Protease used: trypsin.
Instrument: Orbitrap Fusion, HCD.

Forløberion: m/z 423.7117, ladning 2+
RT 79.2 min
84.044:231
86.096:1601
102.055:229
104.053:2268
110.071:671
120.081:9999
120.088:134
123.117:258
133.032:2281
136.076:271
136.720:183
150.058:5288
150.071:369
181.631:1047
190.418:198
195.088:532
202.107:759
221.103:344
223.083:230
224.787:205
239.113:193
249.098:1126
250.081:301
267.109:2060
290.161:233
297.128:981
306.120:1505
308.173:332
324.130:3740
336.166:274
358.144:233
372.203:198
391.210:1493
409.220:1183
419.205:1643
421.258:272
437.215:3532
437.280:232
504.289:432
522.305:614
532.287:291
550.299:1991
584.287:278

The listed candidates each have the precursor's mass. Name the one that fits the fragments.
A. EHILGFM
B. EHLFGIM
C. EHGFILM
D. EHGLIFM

D fits best.

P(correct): 98%
Matched peaks:
ion	m/z
imm. E-H2O	84.044
imm. L/I	86.096
a1	102.055
imm. M	104.053
imm. H	110.071
imm. F	120.081
y1	150.058
internal HG	195.088
a2	239.113
b2-H2O	249.098
b2	267.109
y2	297.128
b3-H2O	306.120
internal HGL	308.173
b3	324.130
a4	409.220
b4-H2O	419.205
internal HGLI	421.258
b4	437.215
a5	522.305
b5-H2O	532.287
b5	550.299